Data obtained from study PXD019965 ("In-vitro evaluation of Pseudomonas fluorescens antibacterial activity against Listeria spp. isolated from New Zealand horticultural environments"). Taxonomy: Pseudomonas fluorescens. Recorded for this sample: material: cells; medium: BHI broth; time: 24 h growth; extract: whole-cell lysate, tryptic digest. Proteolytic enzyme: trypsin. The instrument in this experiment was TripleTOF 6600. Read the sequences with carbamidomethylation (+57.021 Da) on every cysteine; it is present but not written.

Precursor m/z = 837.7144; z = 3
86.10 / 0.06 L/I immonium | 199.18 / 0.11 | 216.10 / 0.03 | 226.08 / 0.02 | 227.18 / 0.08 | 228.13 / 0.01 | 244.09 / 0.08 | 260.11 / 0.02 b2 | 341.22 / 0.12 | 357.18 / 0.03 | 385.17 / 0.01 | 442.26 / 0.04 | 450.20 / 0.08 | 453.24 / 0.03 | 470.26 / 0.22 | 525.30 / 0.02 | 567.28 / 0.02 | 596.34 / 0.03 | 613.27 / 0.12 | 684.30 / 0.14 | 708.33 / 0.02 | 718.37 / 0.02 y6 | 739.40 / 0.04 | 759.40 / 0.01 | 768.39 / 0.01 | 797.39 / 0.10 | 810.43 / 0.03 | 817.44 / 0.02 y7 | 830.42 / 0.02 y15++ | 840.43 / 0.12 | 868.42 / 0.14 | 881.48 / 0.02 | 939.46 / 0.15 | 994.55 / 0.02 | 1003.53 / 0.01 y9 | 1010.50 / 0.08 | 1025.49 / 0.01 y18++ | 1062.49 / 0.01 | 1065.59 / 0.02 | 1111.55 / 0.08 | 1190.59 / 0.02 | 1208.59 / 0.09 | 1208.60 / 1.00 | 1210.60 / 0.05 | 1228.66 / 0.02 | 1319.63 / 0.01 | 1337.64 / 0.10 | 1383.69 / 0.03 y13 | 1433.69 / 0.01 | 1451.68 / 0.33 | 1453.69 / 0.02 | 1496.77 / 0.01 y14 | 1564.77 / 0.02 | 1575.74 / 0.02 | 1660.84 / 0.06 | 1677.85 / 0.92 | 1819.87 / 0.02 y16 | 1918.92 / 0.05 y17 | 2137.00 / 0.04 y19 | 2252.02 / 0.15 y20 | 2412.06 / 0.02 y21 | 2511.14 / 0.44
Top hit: VCDSMVCYIGGHESVVSEIQNK, fairly high
PTMs: only the fixed ones | Error: -1.0 ppm | Backbone bonds with an ion: 12 of 21 | Taxon: Pseudomonas fluorescens | Observed mass: 2510.121 Da | Residues whose order the peaks leave open: G10-E13, S14-V15, S17-K22